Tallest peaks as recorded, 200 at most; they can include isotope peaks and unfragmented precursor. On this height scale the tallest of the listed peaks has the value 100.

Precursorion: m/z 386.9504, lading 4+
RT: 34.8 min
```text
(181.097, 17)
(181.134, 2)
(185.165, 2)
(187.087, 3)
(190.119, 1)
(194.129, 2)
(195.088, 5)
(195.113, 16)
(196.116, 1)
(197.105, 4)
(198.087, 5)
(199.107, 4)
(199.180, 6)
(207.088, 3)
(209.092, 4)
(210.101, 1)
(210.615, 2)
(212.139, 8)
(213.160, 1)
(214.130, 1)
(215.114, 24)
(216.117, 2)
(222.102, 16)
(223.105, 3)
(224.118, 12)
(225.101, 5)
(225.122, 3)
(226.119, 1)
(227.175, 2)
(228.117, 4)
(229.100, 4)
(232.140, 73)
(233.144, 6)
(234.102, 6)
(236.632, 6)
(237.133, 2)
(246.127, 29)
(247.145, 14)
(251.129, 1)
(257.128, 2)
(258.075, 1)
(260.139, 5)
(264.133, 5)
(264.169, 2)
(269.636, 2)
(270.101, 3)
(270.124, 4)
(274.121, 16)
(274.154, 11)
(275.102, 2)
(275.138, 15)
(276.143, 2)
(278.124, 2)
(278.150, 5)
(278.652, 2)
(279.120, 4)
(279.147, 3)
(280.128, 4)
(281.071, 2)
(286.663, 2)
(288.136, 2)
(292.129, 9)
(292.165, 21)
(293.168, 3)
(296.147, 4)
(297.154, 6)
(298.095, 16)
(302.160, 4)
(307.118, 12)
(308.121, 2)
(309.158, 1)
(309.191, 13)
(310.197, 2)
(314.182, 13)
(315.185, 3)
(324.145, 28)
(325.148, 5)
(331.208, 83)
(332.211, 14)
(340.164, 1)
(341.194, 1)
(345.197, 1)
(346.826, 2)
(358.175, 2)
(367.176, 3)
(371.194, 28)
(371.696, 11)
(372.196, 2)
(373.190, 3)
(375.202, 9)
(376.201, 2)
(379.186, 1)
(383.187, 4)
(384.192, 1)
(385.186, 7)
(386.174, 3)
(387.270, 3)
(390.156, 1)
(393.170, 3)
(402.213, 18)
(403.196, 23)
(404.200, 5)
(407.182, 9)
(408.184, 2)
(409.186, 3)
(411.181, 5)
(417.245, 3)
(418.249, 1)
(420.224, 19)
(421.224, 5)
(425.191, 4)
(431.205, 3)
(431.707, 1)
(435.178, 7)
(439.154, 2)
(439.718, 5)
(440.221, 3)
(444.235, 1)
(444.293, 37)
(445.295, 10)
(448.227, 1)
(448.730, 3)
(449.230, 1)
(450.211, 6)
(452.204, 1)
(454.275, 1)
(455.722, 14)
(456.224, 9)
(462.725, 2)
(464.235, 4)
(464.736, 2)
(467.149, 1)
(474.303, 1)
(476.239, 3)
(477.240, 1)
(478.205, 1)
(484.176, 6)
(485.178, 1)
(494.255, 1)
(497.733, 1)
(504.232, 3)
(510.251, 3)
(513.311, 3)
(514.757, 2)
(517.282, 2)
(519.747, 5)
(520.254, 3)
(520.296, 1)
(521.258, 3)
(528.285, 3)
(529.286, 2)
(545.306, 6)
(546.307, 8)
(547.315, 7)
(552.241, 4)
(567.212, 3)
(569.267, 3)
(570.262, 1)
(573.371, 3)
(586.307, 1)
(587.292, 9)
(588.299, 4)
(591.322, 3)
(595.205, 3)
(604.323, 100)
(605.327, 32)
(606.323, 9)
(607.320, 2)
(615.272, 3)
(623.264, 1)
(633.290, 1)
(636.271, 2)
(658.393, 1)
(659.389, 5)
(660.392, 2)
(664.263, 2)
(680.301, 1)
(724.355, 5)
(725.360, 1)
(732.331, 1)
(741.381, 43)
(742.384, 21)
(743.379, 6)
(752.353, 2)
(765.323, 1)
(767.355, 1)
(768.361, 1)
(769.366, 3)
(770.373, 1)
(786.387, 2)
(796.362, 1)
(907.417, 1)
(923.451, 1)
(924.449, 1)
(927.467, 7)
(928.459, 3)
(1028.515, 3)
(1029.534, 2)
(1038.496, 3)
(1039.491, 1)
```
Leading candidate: KYQPTWHC[Carbamidomethyl]IVGR [0.99]
Molecular formula: C70H105N21O17S
Intensity explained: 68%
Bond coverage: 9 of 11
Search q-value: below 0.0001
Protein match: Dynein light chain (LMXM_31_0230, E9B2E4)
Residues: 51-62
Organism: Leishmania mexicana
Ions assigned: 181.10 internal-PT-H2O | 185.17 internal-IV-CO | 199.11 internal-PT | 210.62 b3++ | 213.16 internal-IV | 214.13 y2-H2O | 215.11 y2-NH3 | 216.12 y2-NH3 isotope | 226.12 internal-QP | 232.14 y2 | 233.14 y2 isotope | 246.13 internal-C[Carbamidomethyl]I-CO | 260.14 internal-TW-CO | 264.13 internal-YQ-CO | 264.17 a2 | 270.10 internal-HC[Carbamidomethyl]-CO | 270.12 internal-TW-H2O | 274.12 internal-C[Carbamidomethyl]I | 274.15 b2-H2O | 275.14 b2-NH3 | 276.14 b2-NH3 isotope | 288.14 internal-TW | 292.13 internal-YQ | 292.17 b2 | 293.17 b2 isotope | 298.10 internal-HC[Carbamidomethyl] | 314.18 y3-NH3 | 315.19 y3-NH3 isotope | 324.15 internal-WH | 325.15 internal-WH isotope | 331.21 y3 | 332.21 y3 isotope | 367.18 internal-PTW-H2O | 371.19 y6++ | 371.70 y6++ isotope | 372.20 y6++ 2nd isotope | 373.19 internal-C[Carbamidomethyl]IV | 385.19 internal-PTW | 402.21 b3-H2O | 403.20 b3-NH3 | 404.20 b3-NH3 isotope | 407.18 internal-TWH-H2O | 408.18 internal-TWH-H2O isotope | 411.18 internal-HC[Carbamidomethyl]I | 420.22 b3 | 421.22 b3 isotope | 425.19 internal-TWH | 444.29 y4 | 445.30 y4 isotope | 455.72 y7-NH3++ | 456.22 y7-NH3++ isotope | 462.73 b7-NH3++ | 464.24 y7++ | 464.74 y7++ isotope | 484.18 internal-WHC[Carbamidomethyl] | 485.18 internal-WHC[Carbamidomethyl] isotope | 510.25 internal-HC[Carbamidomethyl]IV | 514.76 y8++ | 587.29 y5-NH3 | 588.30 y5-NH3 isotope | 604.32 y5 | 605.33 y5 isotope | 724.36 y6-NH3 | 725.36 y6-NH3 isotope | 741.38 y6 | 742.38 y6 isotope | 786.39 b6-H2O | 923.45 b7-H2O | 924.45 b7-H2O isotope | 927.47 y7 | 1028.52 y8

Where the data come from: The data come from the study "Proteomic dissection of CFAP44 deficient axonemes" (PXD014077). Organism(s): Leishmania mexicana MHOM/GT/2001/U1103. Sample conditions: strain: MHOM/GT/2001/U1103 Cas9 T7; material: flagellar skeletons (axonemes) of promastigotes; genotype: parental (Cas9 T7); extract: detergent- and salt-insoluble flagellar skeleton fraction. Digested with trypsin. Setup: Q Exactive, HCD.